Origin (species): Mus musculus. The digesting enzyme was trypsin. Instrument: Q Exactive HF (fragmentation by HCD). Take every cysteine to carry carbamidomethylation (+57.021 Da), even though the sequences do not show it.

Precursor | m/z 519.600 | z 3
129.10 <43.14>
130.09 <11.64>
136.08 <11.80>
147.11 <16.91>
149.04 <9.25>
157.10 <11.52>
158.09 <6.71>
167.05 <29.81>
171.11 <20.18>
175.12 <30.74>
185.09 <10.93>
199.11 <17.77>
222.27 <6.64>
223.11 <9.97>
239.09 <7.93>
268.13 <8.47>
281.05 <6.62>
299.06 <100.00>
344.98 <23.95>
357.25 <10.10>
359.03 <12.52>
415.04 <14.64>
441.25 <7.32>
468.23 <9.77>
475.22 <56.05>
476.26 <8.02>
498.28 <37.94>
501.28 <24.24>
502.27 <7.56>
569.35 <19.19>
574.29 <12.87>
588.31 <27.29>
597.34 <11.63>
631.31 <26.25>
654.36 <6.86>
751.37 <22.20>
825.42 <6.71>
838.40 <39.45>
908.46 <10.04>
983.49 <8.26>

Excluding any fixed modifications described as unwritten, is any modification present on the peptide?
No modifications to list.

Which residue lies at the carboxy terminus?
Arginine (R).

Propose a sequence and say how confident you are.
RGAGVGVGGGGTGVGGGER, 99%

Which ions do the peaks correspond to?
y1 = 175.12 | y5 = 475.22 | y6 = 574.29 | y7 = 631.31 | b5 = 441.25 | b6 = 498.28 | b7 = 597.34 | b8 = 654.36 | b11 = 825.42 | b13 = 983.49 | y1-NH3 = 158.09 | b10-NH3 = 751.37 | b12-H2O = 908.46 | a7 = 569.35

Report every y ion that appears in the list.
y1, y5, y6 and y7.

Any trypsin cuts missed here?
1, namely after R1.